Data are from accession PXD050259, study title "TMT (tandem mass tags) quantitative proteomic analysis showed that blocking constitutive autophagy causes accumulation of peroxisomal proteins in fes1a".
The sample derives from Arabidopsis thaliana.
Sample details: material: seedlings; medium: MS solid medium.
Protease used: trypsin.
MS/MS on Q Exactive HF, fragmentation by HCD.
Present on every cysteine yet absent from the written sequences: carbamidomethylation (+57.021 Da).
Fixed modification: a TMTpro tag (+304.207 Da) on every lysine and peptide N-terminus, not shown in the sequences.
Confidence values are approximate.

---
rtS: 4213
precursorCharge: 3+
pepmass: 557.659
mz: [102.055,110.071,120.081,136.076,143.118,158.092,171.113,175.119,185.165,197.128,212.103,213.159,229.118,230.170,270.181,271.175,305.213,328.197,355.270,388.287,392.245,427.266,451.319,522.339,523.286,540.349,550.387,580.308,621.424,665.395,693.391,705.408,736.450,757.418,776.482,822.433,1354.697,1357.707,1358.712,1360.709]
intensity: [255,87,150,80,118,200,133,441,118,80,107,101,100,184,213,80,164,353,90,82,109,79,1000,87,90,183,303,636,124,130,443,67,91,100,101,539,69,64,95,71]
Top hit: SMGLELDAVK
Certainty: almost certain, 99%
Close rivals: none
Mods: only the fixed ones
Chemical formula: C61[13C]14H129N13[15N]4O22S
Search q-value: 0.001
Neutral mass: 1669.955 Da
Identified fragments:
451.319	y1
580.308	b3
822.433	b5
693.391	b4
550.387	y2
102.055	imm. E
305.213	cleaved tag
171.113	internal GL
665.395	a4
621.424	y3
143.118	internal GL-CO
392.245	b1
229.118	internal LD
736.450	y4
523.286	b2